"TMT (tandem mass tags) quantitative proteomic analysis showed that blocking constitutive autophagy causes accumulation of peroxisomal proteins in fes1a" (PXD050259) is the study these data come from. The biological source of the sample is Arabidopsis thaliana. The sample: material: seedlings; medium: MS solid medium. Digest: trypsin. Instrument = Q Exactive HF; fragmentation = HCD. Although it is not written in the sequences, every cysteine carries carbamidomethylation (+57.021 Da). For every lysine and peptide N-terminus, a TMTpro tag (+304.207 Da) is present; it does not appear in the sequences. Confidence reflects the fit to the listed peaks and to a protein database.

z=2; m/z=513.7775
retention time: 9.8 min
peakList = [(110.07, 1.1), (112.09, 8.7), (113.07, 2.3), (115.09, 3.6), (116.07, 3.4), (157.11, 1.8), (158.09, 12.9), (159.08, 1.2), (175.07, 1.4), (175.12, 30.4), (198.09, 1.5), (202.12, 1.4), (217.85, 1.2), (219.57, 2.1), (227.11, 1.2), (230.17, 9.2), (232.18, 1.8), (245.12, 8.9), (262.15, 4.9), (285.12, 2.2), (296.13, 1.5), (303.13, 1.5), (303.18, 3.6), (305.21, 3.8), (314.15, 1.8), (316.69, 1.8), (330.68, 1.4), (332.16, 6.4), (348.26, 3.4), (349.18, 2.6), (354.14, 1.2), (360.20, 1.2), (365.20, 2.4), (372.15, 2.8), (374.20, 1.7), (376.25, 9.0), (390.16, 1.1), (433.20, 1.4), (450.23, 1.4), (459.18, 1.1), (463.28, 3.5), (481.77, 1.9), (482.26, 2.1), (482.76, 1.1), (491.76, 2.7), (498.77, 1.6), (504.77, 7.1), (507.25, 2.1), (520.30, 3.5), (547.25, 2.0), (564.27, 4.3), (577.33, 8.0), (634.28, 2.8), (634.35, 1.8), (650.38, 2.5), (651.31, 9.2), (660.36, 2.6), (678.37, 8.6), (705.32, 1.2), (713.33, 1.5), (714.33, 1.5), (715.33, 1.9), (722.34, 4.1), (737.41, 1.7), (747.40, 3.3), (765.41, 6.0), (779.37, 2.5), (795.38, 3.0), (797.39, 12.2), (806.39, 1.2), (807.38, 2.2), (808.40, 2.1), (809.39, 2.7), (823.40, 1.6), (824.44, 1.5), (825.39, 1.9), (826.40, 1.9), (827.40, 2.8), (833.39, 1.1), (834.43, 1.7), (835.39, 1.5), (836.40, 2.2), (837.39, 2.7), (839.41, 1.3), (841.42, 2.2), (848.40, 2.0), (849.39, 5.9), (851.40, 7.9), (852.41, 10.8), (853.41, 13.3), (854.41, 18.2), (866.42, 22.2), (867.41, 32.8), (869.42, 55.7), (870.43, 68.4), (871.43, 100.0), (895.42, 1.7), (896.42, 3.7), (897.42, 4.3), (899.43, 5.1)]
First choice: ASGGTSSR
Assignment confidence: 99%
PTMs: only the fixed ones
Theoretical neutral mass: 1025.5426 Da
Precursor error: -2.1 ppm
Backbone bonds with an ion: 7 of 7
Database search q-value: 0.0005
Precursor neutral mass: 1025.540 Da
Order not fixed by the main ion series: none
Assigned peaks:
y1: 175.12
y1-NH3: 158.09
y7: 651.31
b1: 376.25
y2-NH3: 245.12
imm R-NH3: 112.09
b5: 678.37
b4: 577.33
precursor-H2O^2+: 504.77
y3-NH3: 332.16
b6: 765.41
y2: 262.15
y6: 564.27
cleaved tag: 305.21
b3: 520.30
b2: 463.28
a1: 348.26
b6-H2O: 747.40
y7-NH3: 634.28
y3: 349.18
b5-H2O: 660.36
a5: 650.38
y5: 507.25
y6-NH3: 547.25
y1-H2O: 157.11
b7-H2O: 834.43
a6: 737.41
internal SGGT: 303.13
y4-NH3: 433.20
y4: 450.23